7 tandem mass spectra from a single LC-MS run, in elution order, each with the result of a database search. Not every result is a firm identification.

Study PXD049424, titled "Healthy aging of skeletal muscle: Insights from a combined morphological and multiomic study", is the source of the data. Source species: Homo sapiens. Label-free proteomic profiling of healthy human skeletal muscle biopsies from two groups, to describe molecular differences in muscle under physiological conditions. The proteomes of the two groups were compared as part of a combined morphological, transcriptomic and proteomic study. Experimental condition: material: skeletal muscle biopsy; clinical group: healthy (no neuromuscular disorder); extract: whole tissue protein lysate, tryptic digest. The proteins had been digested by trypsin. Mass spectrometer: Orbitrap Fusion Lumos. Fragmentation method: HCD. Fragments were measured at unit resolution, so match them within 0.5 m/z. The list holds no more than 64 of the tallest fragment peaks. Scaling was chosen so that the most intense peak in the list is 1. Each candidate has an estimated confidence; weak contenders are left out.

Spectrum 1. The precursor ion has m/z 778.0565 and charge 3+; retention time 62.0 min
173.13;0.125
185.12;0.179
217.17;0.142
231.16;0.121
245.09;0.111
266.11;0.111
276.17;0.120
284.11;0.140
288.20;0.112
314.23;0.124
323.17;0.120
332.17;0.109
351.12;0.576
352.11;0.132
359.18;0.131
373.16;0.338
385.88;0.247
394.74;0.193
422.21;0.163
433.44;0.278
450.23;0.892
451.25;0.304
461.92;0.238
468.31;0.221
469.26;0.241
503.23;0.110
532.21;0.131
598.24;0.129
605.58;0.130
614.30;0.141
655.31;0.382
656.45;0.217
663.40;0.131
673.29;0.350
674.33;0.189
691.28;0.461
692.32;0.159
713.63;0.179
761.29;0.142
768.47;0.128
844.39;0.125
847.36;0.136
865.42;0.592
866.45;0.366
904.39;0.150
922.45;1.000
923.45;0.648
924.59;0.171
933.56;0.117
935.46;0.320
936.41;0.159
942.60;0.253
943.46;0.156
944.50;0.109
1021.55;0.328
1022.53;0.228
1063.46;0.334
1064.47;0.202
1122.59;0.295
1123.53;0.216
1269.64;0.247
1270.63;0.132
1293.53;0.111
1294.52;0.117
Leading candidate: not identified

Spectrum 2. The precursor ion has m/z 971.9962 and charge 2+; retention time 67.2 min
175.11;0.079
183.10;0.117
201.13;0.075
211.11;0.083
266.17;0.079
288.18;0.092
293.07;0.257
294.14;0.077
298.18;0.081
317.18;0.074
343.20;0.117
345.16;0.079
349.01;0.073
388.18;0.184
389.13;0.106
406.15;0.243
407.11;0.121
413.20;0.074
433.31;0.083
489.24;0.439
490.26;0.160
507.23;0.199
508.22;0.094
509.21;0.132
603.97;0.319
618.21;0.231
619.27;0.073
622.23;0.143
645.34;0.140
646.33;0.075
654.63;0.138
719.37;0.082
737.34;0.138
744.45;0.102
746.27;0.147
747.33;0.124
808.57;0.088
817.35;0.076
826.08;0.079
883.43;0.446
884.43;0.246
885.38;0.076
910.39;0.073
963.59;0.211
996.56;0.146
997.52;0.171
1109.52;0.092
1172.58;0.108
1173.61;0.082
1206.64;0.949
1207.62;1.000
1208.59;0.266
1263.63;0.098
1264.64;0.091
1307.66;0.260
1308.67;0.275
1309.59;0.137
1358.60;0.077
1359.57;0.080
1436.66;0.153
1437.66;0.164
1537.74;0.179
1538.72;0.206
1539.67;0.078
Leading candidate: [Formyl]-YTLTETPLLHTAQEAAR
Match confidence: 0.85
What each peak is:
175.11;0.079 (y1)
183.10;0.117 (?)
201.13;0.075 (?)
211.11;0.083 (?)
266.17;0.079 (?)
288.18;0.092 (?)
293.07;0.257 (b2)
294.14;0.077 (?)
298.18;0.081 (?)
317.18;0.074 (y3)
343.20;0.117 (?)
345.16;0.079 (?)
349.01;0.073 (?)
388.18;0.184 (b3-H2O)
389.13;0.106 (?)
406.15;0.243 (b3)
407.11;0.121 (?)
413.20;0.074 (?)
433.31;0.083 (y8-H2O²⁺)
489.24;0.439 (b4-H2O)
490.26;0.160 (b4-H2O isotope)
507.23;0.199 (b4)
508.22;0.094 (?)
509.21;0.132 (?)
603.97;0.319 (y11²⁺)
618.21;0.231 (b5-H2O)
619.27;0.073 (?)
622.23;0.143 (?)
645.34;0.140 (y6)
646.33;0.075 (y6 isotope)
654.63;0.138 (y12²⁺)
719.37;0.082 (b6-H2O or y13²⁺)
737.34;0.138 (b6)
744.45;0.102 (?)
746.27;0.147 (y7)
747.33;0.124 (?)
808.57;0.088 (?)
817.35;0.076 (?)
826.08;0.079 (y15²⁺)
883.43;0.446 (y8)
884.43;0.246 (y8 isotope)
885.38;0.076 (?)
910.39;0.073 (?)
963.59;0.211 (?)
996.56;0.146 (y9)
997.52;0.171 (?)
1109.52;0.092 (y10)
1172.58;0.108 (?)
1173.61;0.082 (?)
1206.64;0.949 (y11)
1207.62;1.000 (?)
1208.59;0.266 (?)
1263.63;0.098 (?)
1264.64;0.091 (?)
1307.66;0.260 (y12)
1308.67;0.275 (?)
1309.59;0.137 (?)
1358.60;0.077 (?)
1359.57;0.080 (?)
1436.66;0.153 (y13)
1437.66;0.164 (y13 isotope)
1537.74;0.179 (y14)
1538.72;0.206 (y14 isotope)
1539.67;0.078 (?)

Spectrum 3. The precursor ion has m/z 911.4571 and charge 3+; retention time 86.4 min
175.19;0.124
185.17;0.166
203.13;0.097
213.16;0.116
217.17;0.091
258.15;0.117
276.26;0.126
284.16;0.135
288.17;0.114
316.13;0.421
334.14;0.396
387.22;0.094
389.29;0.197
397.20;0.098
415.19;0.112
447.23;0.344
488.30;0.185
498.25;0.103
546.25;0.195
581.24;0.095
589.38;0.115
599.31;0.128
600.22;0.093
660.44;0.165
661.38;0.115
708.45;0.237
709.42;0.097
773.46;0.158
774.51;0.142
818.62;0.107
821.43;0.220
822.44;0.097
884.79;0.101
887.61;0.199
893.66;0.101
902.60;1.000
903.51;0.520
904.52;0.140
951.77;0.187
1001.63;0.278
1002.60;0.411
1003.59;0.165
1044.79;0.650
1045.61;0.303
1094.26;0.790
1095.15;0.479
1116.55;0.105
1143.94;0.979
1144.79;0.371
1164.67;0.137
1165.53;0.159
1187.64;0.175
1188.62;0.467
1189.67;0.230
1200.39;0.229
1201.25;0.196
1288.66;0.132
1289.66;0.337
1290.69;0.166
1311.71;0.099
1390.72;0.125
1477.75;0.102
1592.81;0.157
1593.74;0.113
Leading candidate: DSMIVVWERPASDGGSE[Dehydrated]ILGYVLEK
Match confidence: 0.40
Runners-up: DSMIVVWERPASD[Dehydrated]GGSEILGYVLEK (0.20); DSMIVVWERPASDGGS[Dehydrated]EILGYVLEK (0.20); DSMIVVWERPAS[Dehydrated]DGGSEILGYVLEK (0.10)
What each peak is for the leading candidate:
175.19;0.124 (a2)
185.17;0.166 (b2-H2O)
203.13;0.097 (b2)
213.16;0.116 (?)
217.17;0.091 (?)
258.15;0.117 (y2-H2O)
276.26;0.126 (y2)
284.16;0.135 (?)
288.17;0.114 (?)
316.13;0.421 (b3-H2O)
334.14;0.396 (b3)
387.22;0.094 (?)
389.29;0.197 (y3)
397.20;0.098 (?)
415.19;0.112 (?)
447.23;0.344 (b4)
488.30;0.185 (y4)
498.25;0.103 (?)
546.25;0.195 (b5)
581.24;0.095 (?)
589.38;0.115 (?)
599.31;0.128 (?)
600.22;0.093 (?)
660.44;0.165 (?)
661.38;0.115 (?)
708.45;0.237 (y6)
709.42;0.097 (y6 isotope)
773.46;0.158 (?)
774.51;0.142 (?)
818.62;0.107 (?)
821.43;0.220 (y7)
822.44;0.097 (y7 isotope)
884.79;0.101 (?)
887.61;0.199 (?)
893.66;0.101 (?)
902.60;1.000 (?)
903.51;0.520 (?)
904.52;0.140 (?)
951.77;0.187 (y18²⁺)
1001.63;0.278 (?)
1002.60;0.411 (?)
1003.59;0.165 (?)
1044.79;0.650 (y19²⁺)
1045.61;0.303 (y9)
1094.26;0.790 (y20²⁺)
1095.15;0.479 (?)
1116.55;0.105 (b9)
1143.94;0.979 (y21²⁺)
1144.79;0.371 (?)
1164.67;0.137 (?)
1165.53;0.159 (?)
1187.64;0.175 (?)
1188.62;0.467 (?)
1189.67;0.230 (y11)
1200.39;0.229 (y22²⁺)
1201.25;0.196 (?)
1288.66;0.132 (?)
1289.66;0.337 (?)
1290.69;0.166 (?)
1311.71;0.099 (?)
1390.72;0.125 (?)
1477.75;0.102 (?)
1592.81;0.157 (?)
1593.74;0.113 (?)

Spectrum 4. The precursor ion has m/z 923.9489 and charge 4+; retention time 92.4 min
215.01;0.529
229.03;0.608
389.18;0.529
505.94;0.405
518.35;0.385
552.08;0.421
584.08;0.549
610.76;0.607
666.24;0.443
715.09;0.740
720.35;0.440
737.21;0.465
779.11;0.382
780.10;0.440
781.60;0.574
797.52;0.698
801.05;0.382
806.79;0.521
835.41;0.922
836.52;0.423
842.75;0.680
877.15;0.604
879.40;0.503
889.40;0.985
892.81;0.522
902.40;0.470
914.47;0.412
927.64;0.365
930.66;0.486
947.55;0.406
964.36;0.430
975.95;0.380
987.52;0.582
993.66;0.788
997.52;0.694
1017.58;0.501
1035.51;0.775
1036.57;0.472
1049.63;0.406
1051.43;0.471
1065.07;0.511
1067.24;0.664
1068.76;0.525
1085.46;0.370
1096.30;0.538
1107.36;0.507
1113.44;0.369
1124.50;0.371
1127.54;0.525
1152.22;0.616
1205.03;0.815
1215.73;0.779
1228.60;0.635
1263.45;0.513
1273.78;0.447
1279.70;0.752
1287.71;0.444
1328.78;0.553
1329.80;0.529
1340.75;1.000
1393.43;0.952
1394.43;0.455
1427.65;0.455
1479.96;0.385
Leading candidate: KIEFEQFLPMMQAISNNKDQATYEDFVEGLR as its M+1 isotope
Match confidence: 0.80
What each peak is:
215.01;0.529 (?)
229.03;0.608 (?)
389.18;0.529 (?)
505.94;0.405 (?)
518.35;0.385 (b4 or b8²⁺)
552.08;0.421 (?)
584.08;0.549 (?)
610.76;0.607 (?)
666.24;0.443 (?)
715.09;0.740 (?)
720.35;0.440 (y6)
737.21;0.465 (?)
779.11;0.382 (?)
780.10;0.440 (?)
781.60;0.574 (?)
797.52;0.698 (b13²⁺)
801.05;0.382 (?)
806.79;0.521 (?)
835.41;0.922 (y7)
836.52;0.423 (y7 isotope)
842.75;0.680 (?)
877.15;0.604 (?)
879.40;0.503 (?)
889.40;0.985 (?)
892.81;0.522 (y15²⁺)
902.40;0.470 (?)
914.47;0.412 (?)
927.64;0.365 (?)
930.66;0.486 (?)
947.55;0.406 (?)
964.36;0.430 (y8)
975.95;0.380 (?)
987.52;0.582 (?)
993.66;0.788 (y17²⁺)
997.52;0.694 (?)
1017.58;0.501 (?)
1035.51;0.775 (b8)
1036.57;0.472 (b8 isotope)
1049.63;0.406 (?)
1051.43;0.471 (?)
1065.07;0.511 (?)
1067.24;0.664 (?)
1068.76;0.525 (?)
1085.46;0.370 (y19²⁺)
1096.30;0.538 (?)
1107.36;0.507 (?)
1113.44;0.369 (?)
1124.50;0.371 (?)
1127.54;0.525 (y9)
1152.22;0.616 (?)
1205.03;0.815 (?)
1215.73;0.779 (?)
1228.60;0.635 (y10)
1263.45;0.513 (?)
1273.78;0.447 (?)
1279.70;0.752 (?)
1287.71;0.444 (?)
1328.78;0.553 (?)
1329.80;0.529 (?)
1340.75;1.000 (?)
1393.43;0.952 (?)
1394.43;0.455 (?)
1427.65;0.455 (y12)
1479.96;0.385 (?)

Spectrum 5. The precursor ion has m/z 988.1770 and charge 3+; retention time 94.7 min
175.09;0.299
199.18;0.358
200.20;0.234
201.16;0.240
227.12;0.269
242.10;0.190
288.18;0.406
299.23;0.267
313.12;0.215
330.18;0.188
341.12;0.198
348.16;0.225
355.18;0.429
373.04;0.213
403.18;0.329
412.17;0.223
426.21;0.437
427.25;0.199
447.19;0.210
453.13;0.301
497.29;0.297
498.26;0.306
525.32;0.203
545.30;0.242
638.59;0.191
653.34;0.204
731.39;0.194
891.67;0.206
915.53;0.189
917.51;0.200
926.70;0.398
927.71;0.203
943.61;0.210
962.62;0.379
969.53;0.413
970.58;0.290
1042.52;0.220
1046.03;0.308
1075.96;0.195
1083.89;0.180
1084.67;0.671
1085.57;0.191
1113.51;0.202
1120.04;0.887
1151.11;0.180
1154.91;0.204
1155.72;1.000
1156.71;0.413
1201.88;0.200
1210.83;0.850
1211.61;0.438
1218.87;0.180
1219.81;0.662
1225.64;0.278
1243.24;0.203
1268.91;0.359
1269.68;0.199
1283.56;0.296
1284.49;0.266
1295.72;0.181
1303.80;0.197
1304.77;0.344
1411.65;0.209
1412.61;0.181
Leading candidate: ILQAVQAAEDAAGQ[Deamidated]ALQQADHTWATVVR
Match confidence: 0.25
Runners-up: ILQAVQAAEDAAGQALQQADHTWATVVR as its M+1 isotope (0.20); ILQAVQAAEDAAGQALQ[Deamidated]QADHTWATVVR (0.15); ILQAVQAAEDAAGQALQQ[Deamidated]ADHTWATVVR (0.10)
What each peak is for the leading candidate:
175.09;0.299 (y1)
199.18;0.358 (a2)
200.20;0.234 (?)
201.16;0.240 (?)
227.12;0.269 (b2)
242.10;0.190 (?)
288.18;0.406 (?)
299.23;0.267 (?)
313.12;0.215 (?)
330.18;0.188 (?)
341.12;0.198 (?)
348.16;0.225 (?)
355.18;0.429 (b3)
373.04;0.213 (?)
403.18;0.329 (?)
412.17;0.223 (?)
426.21;0.437 (b4)
427.25;0.199 (?)
447.19;0.210 (?)
453.13;0.301 (?)
497.29;0.297 (a5)
498.26;0.306 (?)
525.32;0.203 (b5)
545.30;0.242 (y5)
638.59;0.191 (?)
653.34;0.204 (b6)
731.39;0.194 (y6)
891.67;0.206 (y16²⁺)
915.53;0.189 (?)
917.51;0.200 (?)
926.70;0.398 (y17²⁺)
927.71;0.203 (?)
943.61;0.210 (?)
962.62;0.379 (y18²⁺)
969.53;0.413 (y8)
970.58;0.290 (y8 isotope)
1042.52;0.220 (?)
1046.03;0.308 (?)
1075.96;0.195 (?)
1083.89;0.180 (?)
1084.67;0.671 (y20²⁺)
1085.57;0.191 (?)
1113.51;0.202 (?)
1120.04;0.887 (y21²⁺)
1151.11;0.180 (?)
1154.91;0.204 (?)
1155.72;1.000 (y22²⁺)
1156.71;0.413 (?)
1201.88;0.200 (?)
1210.83;0.850 (?)
1211.61;0.438 (?)
1218.87;0.180 (?)
1219.81;0.662 (y23²⁺)
1225.64;0.278 (?)
1243.24;0.203 (?)
1268.91;0.359 (y24²⁺)
1269.68;0.199 (?)
1283.56;0.296 (y11)
1284.49;0.266 (y11 isotope)
1295.72;0.181 (b25²⁺ or y25-H2O²⁺)
1303.80;0.197 (?)
1304.77;0.344 (y25²⁺)
1411.65;0.209 (y12)
1412.61;0.181 (y12 isotope)

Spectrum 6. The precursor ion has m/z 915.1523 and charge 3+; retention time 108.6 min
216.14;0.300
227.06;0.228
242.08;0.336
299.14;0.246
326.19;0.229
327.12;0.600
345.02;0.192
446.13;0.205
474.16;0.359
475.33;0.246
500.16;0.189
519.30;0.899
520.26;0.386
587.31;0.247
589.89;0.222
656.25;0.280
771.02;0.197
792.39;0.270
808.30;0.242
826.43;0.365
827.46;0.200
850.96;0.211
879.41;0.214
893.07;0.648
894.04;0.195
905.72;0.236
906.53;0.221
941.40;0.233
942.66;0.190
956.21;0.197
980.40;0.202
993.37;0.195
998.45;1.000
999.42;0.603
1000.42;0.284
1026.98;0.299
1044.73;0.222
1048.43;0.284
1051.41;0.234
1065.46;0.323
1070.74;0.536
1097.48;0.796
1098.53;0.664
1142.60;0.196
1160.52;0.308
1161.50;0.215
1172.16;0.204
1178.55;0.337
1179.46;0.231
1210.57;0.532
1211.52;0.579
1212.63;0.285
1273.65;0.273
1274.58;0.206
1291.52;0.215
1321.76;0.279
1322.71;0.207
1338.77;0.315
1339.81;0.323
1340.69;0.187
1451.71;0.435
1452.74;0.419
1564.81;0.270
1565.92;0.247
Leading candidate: QSGAFLSTSEGLILQ[Deamidated]LVGDAVHPQFK
Match confidence: 0.40
Runners-up: QSGAFLSTSEGLILQLVGDAVHPQFK as its M+1 isotope (0.35); QSGAFLSTSEGLILQLVGDAVHPQ[Deamidated]FK (0.05)
What each peak is for the leading candidate:
216.14;0.300 (b2)
227.06;0.228 (?)
242.08;0.336 (?)
299.14;0.246 (?)
326.19;0.229 (b4-H2O)
327.12;0.600 (b4-NH3)
345.02;0.192 (?)
446.13;0.205 (?)
474.16;0.359 (b5-NH3)
475.33;0.246 (?)
500.16;0.189 (?)
519.30;0.899 (y4)
520.26;0.386 (y4 isotope)
587.31;0.247 (b6-NH3)
589.89;0.222 (b12²⁺)
656.25;0.280 (y5)
771.02;0.197 (?)
792.39;0.270 (b8)
808.30;0.242 (?)
826.43;0.365 (y7)
827.46;0.200 (y7 isotope)
850.96;0.211 (?)
879.41;0.214 (b9)
893.07;0.648 (b18-H2O²⁺)
894.04;0.195 (?)
905.72;0.236 (?)
906.53;0.221 (?)
941.40;0.233 (y8)
942.66;0.190 (?)
956.21;0.197 (?)
980.40;0.202 (a10 or y9-H2O)
993.37;0.195 (?)
998.45;1.000 (y9)
999.42;0.603 (y9 isotope)
1000.42;0.284 (?)
1026.98;0.299 (y19²⁺)
1044.73;0.222 (b21²⁺)
1048.43;0.284 (b11-NH3)
1051.41;0.234 (?)
1065.46;0.323 (b11)
1070.74;0.536 (y20²⁺)
1097.48;0.796 (y10)
1098.53;0.664 (y10 isotope)
1142.60;0.196 (?)
1160.52;0.308 (b12-H2O)
1161.50;0.215 (?)
1172.16;0.204 (?)
1178.55;0.337 (b12)
1179.46;0.231 (b12 isotope)
1210.57;0.532 (y11)
1211.52;0.579 (?)
1212.63;0.285 (?)
1273.65;0.273 (b13-H2O)
1274.58;0.206 (b13-H2O isotope)
1291.52;0.215 (b13)
1321.76;0.279 (y12-H2O)
1322.71;0.207 (y12-H2O isotope)
1338.77;0.315 (?)
1339.81;0.323 (y12)
1340.69;0.187 (y12 isotope)
1451.71;0.435 (?)
1452.74;0.419 (?)
1564.81;0.270 (?)
1565.92;0.247 (?)

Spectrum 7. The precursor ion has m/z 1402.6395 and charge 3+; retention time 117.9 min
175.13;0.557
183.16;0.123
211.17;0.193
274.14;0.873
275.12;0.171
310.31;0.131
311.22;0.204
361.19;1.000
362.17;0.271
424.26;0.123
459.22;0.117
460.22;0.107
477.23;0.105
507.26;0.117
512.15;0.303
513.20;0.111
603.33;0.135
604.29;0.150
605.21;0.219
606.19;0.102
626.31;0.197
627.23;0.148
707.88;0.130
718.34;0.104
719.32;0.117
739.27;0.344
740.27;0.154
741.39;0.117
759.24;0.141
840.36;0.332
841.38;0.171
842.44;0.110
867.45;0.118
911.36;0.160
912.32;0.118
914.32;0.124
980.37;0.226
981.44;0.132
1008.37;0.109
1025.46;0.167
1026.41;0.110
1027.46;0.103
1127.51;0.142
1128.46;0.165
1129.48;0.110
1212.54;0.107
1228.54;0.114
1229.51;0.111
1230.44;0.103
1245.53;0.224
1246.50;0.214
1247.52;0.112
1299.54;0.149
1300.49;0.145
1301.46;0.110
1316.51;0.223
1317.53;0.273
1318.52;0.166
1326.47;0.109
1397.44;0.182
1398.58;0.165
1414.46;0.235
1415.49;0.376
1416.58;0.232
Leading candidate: NPVYEDFDFSEAPMFTQPLVNTYAIAGYNATLNC[Trioxidation]SVR
Match confidence: 0.40
What each peak is:
175.13;0.557 (y1)
183.16;0.123 (?)
211.17;0.193 (?)
274.14;0.873 (y2)
275.12;0.171 (?)
310.31;0.131 (?)
311.22;0.204 (b3)
361.19;1.000 (y3)
362.17;0.271 (y3 isotope)
424.26;0.123 (?)
459.22;0.117 (?)
460.22;0.107 (?)
477.23;0.105 (?)
507.26;0.117 (?)
512.15;0.303 (y4)
513.20;0.111 (y4 isotope)
603.33;0.135 (b5)
604.29;0.150 (?)
605.21;0.219 (?)
606.19;0.102 (?)
626.31;0.197 (y5)
627.23;0.148 (?)
707.88;0.130 (?)
718.34;0.104 (b6)
719.32;0.117 (?)
739.27;0.344 (y6)
740.27;0.154 (y6 isotope)
741.39;0.117 (?)
759.24;0.141 (?)
840.36;0.332 (y7)
841.38;0.171 (y7 isotope)
842.44;0.110 (?)
867.45;0.118 (?)
911.36;0.160 (y8)
912.32;0.118 (y8 isotope)
914.32;0.124 (?)
980.37;0.226 (b8)
981.44;0.132 (b8 isotope)
1008.37;0.109 (y9-NH3)
1025.46;0.167 (y9)
1026.41;0.110 (y9 isotope)
1027.46;0.103 (?)
1127.51;0.142 (b9)
1128.46;0.165 (?)
1129.48;0.110 (?)
1212.54;0.107 (b21-H2O²⁺)
1228.54;0.114 (y11-NH3)
1229.51;0.111 (y11-NH3 isotope)
1230.44;0.103 (?)
1245.53;0.224 (y11)
1246.50;0.214 (y11 isotope)
1247.52;0.112 (?)
1299.54;0.149 (y12-NH3)
1300.49;0.145 (y12-NH3 isotope)
1301.46;0.110 (?)
1316.51;0.223 (y12)
1317.53;0.273 (?)
1318.52;0.166 (?)
1326.47;0.109 (b11-NH3)
1397.44;0.182 (?)
1398.58;0.165 (?)
1414.46;0.235 (b12)
1415.49;0.376 (?)
1416.58;0.232 (?)